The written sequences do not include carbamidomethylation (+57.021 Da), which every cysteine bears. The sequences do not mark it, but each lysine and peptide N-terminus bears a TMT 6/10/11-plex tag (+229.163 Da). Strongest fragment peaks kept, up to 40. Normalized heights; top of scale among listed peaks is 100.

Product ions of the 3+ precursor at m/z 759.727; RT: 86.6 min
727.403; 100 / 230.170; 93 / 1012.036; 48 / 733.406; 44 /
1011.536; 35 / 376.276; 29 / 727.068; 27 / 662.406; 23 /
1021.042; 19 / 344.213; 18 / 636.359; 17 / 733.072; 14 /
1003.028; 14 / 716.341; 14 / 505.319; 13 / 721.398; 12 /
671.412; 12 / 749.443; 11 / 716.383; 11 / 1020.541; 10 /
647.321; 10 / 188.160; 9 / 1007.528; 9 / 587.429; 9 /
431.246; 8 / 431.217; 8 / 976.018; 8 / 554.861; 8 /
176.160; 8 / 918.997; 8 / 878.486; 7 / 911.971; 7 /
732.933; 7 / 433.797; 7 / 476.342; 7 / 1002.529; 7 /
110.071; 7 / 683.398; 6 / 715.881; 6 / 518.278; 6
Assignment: NSSES[+79.9663]VKEEIMEK
Certainty: 99%
Lower-ranked matches: n/a
Modified residues: phosphorylation on S5
Theoretical neutral mass: 2276.1580 Da
Backbone bonds with an ion: 10 of 12
Source protein: Uncharacterized protein (PF3D7_1026600, Q8IJD6)
Position in protein: 1081-1093
Order not shown by the fragments: S5-K7
Marked peaks: cleaved tag (230.170), b1+ (344.213), y1+ (376.276), b2+ (431.246), y2+ (505.319), b3+ (518.278), y3+ (636.359), b4+ (647.321), b9-H3PO4++ (715.881), b5-H3PO4+ (716.341), b9-H3PO4++ isotope (716.383), parent-H3PO4+++ (727.068), y4+ (749.443), y5+ (878.486), y6+ (1007.528)

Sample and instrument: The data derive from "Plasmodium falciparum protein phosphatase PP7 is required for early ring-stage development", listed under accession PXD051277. Species of origin: Plasmodium falciparum 3D7. Saponin-lysed schizont pellets, urea lysis, LysC/trypsin digestion, TMT10plex labelling and pooling, SMOAC (TiO2 then Fe-NTA) phosphopeptide enrichment, basic reversed-phase fractionation; Orbitrap Eclipse with HCD MS2 or SPS-MS3 acquisition. Experimental condition: strain: 3D7 DiCre PP7-HA:loxP; material: schizonts (saponin-lysed parasite pellet); medium: RPMI 1640 with Albumax II in human erythrocytes; extract: SMOAC phosphopeptide enrichment, basic reversed-phase fractionation; tmt channels: vehicle (DMSO) vs rapamycin-induced PP7 disruption, 5 each; fraction: fraction 4. Protease: trypsin. Note that the data were acquired on Orbitrap Eclipse with HCD fragmentation.